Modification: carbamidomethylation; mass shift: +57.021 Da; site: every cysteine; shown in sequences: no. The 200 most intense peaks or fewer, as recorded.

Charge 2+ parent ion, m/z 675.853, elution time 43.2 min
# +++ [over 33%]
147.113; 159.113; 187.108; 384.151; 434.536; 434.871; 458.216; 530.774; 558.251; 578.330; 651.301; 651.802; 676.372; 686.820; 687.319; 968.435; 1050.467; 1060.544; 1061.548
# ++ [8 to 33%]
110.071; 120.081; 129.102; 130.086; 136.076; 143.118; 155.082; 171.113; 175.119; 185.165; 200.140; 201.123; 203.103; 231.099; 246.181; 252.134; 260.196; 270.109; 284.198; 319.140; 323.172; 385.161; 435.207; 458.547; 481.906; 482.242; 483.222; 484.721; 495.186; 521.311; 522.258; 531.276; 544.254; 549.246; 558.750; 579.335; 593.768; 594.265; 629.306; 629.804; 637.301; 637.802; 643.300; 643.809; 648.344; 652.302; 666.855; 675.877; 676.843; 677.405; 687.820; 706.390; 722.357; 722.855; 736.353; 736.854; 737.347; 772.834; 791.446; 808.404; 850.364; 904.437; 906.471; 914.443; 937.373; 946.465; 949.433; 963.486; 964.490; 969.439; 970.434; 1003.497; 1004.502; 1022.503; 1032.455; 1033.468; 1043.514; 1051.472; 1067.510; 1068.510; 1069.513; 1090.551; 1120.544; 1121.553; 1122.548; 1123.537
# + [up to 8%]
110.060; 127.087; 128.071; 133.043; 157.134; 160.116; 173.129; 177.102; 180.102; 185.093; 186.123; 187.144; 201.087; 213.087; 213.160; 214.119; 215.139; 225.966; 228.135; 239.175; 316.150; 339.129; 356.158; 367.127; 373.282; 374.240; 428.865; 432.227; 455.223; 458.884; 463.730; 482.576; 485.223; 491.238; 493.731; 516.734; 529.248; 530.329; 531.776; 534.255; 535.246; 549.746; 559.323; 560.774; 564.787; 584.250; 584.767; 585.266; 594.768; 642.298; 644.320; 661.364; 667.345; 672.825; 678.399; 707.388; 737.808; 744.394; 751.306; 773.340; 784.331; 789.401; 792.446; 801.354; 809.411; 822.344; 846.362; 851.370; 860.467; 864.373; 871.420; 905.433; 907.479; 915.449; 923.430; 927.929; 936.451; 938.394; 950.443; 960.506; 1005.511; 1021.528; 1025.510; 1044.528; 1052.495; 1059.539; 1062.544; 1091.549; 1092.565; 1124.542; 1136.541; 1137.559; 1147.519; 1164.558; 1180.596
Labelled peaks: 129.102 is y1-H2O+; 130.086 is y1-NH3+; 133.043 is imm. C(cam); 143.118 is a2+; 147.113 is y1+; 171.113 is b2+; 246.181 is y2+; 284.198 is b3+; 484.721 is y8++; 485.223 is y8++ isotope; 530.329 is y5+; 534.255 is y9++; 661.364 is y6+; 808.404 is y7+; 809.411 is y7+ isotope; 904.437 is y8-CH4SO+; 905.433 is y8-CH4SO+ isotope; 968.435 is y8+; 969.439 is y8+ isotope; 970.434 is y8+ 2nd isotope; 1067.510 is y9+; 1068.510 is y9+ isotope; 1069.513 is y9+ 2nd isotope; 1180.596 is y10+
Sequence: VAIVCM[+15.9949]MGNIVK
Confidence: 85%
Other possibilities: VAIVCMM[+15.9949]GNIVK (5%)
Elemental formula: C57H103N15O16S3 | Backbone bonds with an ion: 8 of 11 | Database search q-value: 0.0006

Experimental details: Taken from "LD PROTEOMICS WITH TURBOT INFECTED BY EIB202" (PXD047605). The sample was prepared from Scophthalmus maximus. Experimental condition: material: liver lipid droplets; time: 48 hours post-injection; treatment: PBS injection (control). Peptides were generated by digestion with trypsin. Instrument: Q Exactive HF (fragmentation by HCD).